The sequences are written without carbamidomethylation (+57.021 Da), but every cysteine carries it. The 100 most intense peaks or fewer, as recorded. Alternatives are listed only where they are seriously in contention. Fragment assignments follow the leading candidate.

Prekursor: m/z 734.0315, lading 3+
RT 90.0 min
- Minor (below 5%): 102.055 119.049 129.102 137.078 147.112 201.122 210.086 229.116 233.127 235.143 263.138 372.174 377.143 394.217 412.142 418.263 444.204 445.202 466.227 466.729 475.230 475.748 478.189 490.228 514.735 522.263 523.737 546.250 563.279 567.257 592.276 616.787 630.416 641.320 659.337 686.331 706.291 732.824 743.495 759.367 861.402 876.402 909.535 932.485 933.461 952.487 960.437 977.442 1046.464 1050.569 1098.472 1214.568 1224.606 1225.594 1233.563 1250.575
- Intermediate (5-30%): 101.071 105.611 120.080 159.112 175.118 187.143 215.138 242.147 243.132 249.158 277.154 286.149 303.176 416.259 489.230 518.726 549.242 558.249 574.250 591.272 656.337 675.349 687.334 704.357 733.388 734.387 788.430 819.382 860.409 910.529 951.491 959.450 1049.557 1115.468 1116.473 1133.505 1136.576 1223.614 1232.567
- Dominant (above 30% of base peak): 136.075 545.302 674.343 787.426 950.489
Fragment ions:
y1 +R: 175.118
y2 +Q: 303.176
y3 +L: 416.259
y4 +E: 545.302
y5 +E: 674.343
y6 +L: 787.426
y6++: 394.217
y7 +Y: 950.489
y7++: 475.748
y8 +V: 1049.557
y10 +SS: 1223.614
b2 +LT: 215.138
b4 +DN: 444.204
b5 +F: 591.272
b6 +L: 704.357
b7 +D: 819.382
b8 +G: 876.402
b9 +T: 977.442
b12 +SSV: 1250.575
y2-NH3: 286.149
y5-H2O: 656.337
y7-H2O: 932.485
y7-NH3: 933.461
b5-NH3: 574.250
b6-NH3: 687.334
b10-H2O: 1046.464
b11-H2O: 1133.505
b12-H2O: 1232.567
a2: 187.143
a5: 563.279
int. LD-CO: 201.122
int. LD: 229.116
int. VY-CO: 235.143
int. LQ: 242.147
int. LE: 243.132
int. YL-CO: 249.158
int. VY: 263.138
int. YL: 277.154
int. LEE: 372.174
int. DNF: 377.143
int. TDNF: 478.189
int. DNFL: 490.228
immonium Q: 101.071
immonium E: 102.055
immonium F: 120.080
immonium Y: 136.075
immonium Y M+1: 137.078
b5 M+1: 592.276
y5 M+1: 675.349
y6 M+1: 788.430
y7 M+1: 951.491
y7 M+2: 952.487
y8 M+1: 1050.569
b12-H2O M+1: 1233.563
Putative IDs:
1) LTDNFLDGTSSVYLEELQR - 99%
Mods: none
Intensity explained: 78%
Protein match: 2-oxoglutarate dehydrogenase, mitochondrial (AXG93_4188s1010, A0A176WDE6)
Protein positions: 81-99
Precursor neutral mass: 2199.073 Da

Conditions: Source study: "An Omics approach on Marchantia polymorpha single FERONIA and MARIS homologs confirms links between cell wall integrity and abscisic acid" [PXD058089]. Source species: Marchantia polymorpha. Sample details: run type: fraction series; material: thallus with rhizoids; pooled conditions: Tak-1, Tak-2, Mpfer-1, Mpmri-1; extract: strong cation exchange fractionation; fraction: SCX fraction 6. Digestion enzyme: trypsin. Fragmentation by HCD; spectra measured on Q Exactive Plus.